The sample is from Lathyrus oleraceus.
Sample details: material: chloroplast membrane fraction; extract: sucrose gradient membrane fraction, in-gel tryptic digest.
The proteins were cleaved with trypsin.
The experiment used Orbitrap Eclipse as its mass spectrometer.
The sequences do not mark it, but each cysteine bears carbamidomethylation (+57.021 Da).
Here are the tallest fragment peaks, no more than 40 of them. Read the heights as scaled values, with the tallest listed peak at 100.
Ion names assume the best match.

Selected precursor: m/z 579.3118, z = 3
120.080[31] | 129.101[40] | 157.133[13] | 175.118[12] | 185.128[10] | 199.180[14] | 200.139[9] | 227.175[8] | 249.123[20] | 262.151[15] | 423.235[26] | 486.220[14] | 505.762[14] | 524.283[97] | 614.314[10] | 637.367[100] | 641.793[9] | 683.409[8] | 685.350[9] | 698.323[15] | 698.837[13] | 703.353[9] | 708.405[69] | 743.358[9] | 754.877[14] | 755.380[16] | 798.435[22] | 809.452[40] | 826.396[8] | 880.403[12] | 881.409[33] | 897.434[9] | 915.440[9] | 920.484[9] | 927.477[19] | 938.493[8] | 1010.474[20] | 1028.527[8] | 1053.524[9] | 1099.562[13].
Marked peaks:
175.118: y1 +R
423.235: y3 +TF
524.283: y4 +T
637.367: y5 +L
708.405: y6 +A
809.452: y7 +T
938.493: y8 +E
1053.524: y9 +D
185.128: b2 +IA
683.409: b7
798.435: b8 +D
927.477: b9 +E
1028.527: b10 +T
1099.562: b11 +A
920.484: y8-H2O
703.353: y13-H2O²⁺
505.762: b10-H2O²⁺
157.133: a2
200.139: int AK
249.123: int TF
486.220: int PTTAD
120.080: F immonium
Top candidate: IAKPTTADETALTTFR
Posterior probability: 0.99
Calculated mass: 1734.9152 Da | Precursor mass error: -0.9 ppm | Cleavages seen: 9 of 15 | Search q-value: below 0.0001 | Precursor neutral mass: 1734.914 Da | Order taken from the database: I1-A2, K3-A7, T14-F15